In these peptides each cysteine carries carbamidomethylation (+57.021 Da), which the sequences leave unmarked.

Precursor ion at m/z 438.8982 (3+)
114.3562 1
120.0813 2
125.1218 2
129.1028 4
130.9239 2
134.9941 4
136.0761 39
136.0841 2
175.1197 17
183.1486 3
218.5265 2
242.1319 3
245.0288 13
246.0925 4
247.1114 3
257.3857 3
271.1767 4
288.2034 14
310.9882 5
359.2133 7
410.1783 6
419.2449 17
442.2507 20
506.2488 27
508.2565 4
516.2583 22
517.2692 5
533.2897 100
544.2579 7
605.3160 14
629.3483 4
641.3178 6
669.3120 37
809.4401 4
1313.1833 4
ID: KMVM[Oxidation]YLNMLR
Confidence in the match: fairly confident
Calculated mass: 1313.6658 Da
Precursor error: +5.3 ppm
Bonds covered: 7 of 9
Protein: Sorting nexin-27 (SNX27, Q96L92)
Protein positions: 410-419
Neutral mass: 1313.673 Da
Peaks accounted for: 136.08 is imm Y | 175.12 is y1 | 242.13 is b2-H2O | 246.09 is int NM | 247.11 is int VM[Oxidation] | 271.18 is y2-NH3 | 288.20 is y2 | 359.21 is b3 | 410.18 is int VM[Oxidation]Y | 419.24 is y3 | 442.25 is b4-CH4SO | 506.25 is b4 | 516.26 is y4-NH3 | 533.29 is y4 | 605.32 is b5-CH4SO | 629.35 is y5-NH3 | 641.32 is a5 | 669.31 is b5 | 809.44 is y6

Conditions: The specimen is from Homo sapiens. enzyme=trypsin. How were the ions fragmented? By HCD.